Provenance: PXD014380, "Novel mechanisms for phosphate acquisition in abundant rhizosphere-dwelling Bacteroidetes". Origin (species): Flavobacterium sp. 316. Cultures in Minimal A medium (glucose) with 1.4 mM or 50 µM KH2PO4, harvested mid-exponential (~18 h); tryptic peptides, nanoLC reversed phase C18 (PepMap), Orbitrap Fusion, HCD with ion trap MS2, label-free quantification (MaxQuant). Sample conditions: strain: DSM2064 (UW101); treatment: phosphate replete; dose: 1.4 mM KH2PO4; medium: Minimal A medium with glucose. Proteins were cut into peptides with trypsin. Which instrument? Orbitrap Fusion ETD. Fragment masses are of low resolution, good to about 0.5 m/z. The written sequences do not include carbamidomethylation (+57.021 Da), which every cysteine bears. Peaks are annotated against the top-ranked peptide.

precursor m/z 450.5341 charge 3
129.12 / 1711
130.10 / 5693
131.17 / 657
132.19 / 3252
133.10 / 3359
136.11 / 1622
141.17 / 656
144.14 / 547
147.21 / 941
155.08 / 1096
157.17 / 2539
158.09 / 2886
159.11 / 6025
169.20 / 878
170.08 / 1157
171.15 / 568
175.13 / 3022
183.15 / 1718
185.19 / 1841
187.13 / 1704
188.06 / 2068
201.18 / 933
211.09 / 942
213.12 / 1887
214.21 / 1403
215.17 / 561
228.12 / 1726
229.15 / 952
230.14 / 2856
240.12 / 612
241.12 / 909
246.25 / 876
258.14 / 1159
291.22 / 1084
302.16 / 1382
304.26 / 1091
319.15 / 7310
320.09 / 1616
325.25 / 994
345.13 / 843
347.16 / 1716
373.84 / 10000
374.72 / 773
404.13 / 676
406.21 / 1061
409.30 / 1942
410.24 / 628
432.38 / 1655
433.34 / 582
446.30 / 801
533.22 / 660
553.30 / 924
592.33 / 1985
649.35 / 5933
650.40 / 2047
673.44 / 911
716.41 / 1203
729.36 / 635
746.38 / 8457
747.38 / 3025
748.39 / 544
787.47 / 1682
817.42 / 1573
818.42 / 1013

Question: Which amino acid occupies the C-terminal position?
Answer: It is arginine (R).

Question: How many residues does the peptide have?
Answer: 10 residues long.

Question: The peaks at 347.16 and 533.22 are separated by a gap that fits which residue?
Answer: The residue matching the gap of 186.06 is tryptophan (W), residue mass 186.08.

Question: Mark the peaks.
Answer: y6++ = 373.84, y6 = 746.38, a2 = 319.15, immonium W = 159.11, y5 = 649.35, a1 = 133.10, y6 13C = 747.38, y1 = 175.13, y1-NH3 = 158.09, y1-H2O = 157.17, y5 13C = 650.40, y4 = 592.33, y7++ = 409.30, b2 = 347.16, y3 = 432.38, y7 = 817.42, y2 = 304.26, y7 13C = 818.42, y5++ = 325.25, b3 = 533.22, y6-NH3 = 729.36, y3 13C = 433.34

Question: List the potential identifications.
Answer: CWWAPGCKER, secure